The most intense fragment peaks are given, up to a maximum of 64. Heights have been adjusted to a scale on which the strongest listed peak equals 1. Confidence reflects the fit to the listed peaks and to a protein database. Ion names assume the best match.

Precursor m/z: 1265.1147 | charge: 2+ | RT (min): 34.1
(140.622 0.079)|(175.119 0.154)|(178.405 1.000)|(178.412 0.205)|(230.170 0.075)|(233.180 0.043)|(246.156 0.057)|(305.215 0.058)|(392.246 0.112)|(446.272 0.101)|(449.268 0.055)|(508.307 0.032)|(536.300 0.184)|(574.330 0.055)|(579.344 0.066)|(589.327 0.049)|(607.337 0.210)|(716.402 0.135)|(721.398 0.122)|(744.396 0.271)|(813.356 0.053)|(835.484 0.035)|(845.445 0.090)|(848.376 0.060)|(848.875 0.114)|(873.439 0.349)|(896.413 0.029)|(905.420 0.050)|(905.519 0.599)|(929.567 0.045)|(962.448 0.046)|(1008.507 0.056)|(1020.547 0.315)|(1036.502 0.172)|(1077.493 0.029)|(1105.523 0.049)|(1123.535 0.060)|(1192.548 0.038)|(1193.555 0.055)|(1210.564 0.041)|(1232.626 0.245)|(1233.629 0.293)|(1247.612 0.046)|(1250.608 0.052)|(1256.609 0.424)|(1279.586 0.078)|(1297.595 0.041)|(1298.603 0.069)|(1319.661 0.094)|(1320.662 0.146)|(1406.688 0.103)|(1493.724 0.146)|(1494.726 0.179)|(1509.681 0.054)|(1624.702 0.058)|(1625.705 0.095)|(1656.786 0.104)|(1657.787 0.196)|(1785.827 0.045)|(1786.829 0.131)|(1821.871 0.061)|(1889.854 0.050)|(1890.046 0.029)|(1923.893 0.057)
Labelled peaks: {"y8": 905.519, "precursor-NH3 2+": 1256.609, "b6": 873.439, "y9": 1020.547, "y11 M+1": 1233.629, "b5": 744.396, "y11": 1232.626, "b4": 607.337, "y15 M+1": 1657.787, "b3": 536.300, "y14 M+1": 1494.726, "b7": 1036.502, "y1": 175.119, "y12 M+1": 1320.662, "y14": 1493.724, "a5": 716.402, "y6": 721.398, "b14 2+ M+1": 848.875, "b1": 392.246, "y15": 1656.786, "y13": 1406.688, "y4": 446.272, "b13 M+1": 1625.705, "y12": 1319.661, "a6": 845.445, "b10-H2O": 1279.586, "a4": 579.344, "b14 2+": 848.376, "b8": 1123.535, "b13": 1624.702, "cleaved tag": 305.215, "y2": 246.156, "a7": 1008.507, "b9-H2O M+1": 1193.555, "b2": 449.268, "y5": 574.330, "b12": 1509.681, "b4-H2O": 589.327, "b8-H2O": 1105.523, "y16": 1785.827, "b9": 1210.564, "b10": 1297.595, "b9-H2O": 1192.548, "a3": 508.307}
Putative peptide: [TMTpro]-SGSAHEYSSSPDDAIFQSLAR, 99%
Modified residues: a TMTpro tag on the N-terminus | Molecular formula: C102[13C]7H166N28[15N]2O39 | Monoisotopic mass: 2528.2104 Da | Precursor mass error: +1.8 ppm | Backbone bonds with an ion: 18 of 20 | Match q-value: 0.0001

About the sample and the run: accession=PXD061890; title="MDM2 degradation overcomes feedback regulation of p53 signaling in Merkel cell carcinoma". Species: Homo sapiens. Digestion protease: trypsin. The peptide ions were fragmented by HCD; the mass spectrometer was Orbitrap Fusion Lumos.